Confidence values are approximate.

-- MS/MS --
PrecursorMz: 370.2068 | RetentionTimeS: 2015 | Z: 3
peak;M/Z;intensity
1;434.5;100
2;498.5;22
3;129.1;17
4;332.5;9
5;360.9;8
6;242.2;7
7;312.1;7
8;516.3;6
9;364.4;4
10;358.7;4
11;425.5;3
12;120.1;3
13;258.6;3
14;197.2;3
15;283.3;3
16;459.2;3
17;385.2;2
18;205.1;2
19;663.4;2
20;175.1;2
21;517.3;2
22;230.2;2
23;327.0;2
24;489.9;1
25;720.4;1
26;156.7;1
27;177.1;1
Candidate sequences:
#1 LKFGFGFHR (99%)
PTMs: none | Theoretical neutral mass: 1107.5978 Da | Precursor error: +0.7 ppm | Share of listed intensity explained: 82% | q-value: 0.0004
Ions assigned: 120.1 imm F | 175.1 y1 | 242.2 b2 | 258.6 y4 2+ | 312.1 y2 | 332.5 y5 2+ or y8 3+ | 360.9 y6 2+ | 364.4 precursor-H2O 3+ | 434.5 y7 2+ | 459.2 y3 | 498.5 y8 2+ | 516.3 y4 | 517.3 y4 isotope | 663.4 y5 | 720.4 y6

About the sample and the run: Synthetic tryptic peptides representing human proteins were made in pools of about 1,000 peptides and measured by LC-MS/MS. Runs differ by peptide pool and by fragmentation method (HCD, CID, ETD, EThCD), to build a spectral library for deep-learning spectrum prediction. Conditions of this sample: run type: standard; material: synthetic tryptic peptide pool. The measurements used Orbitrap Fusion ETD as the mass spectrometer and CID for fragmentation. MS2 resolution: low (0.5 m/z tolerance). Origin: chemical peptide synthesis.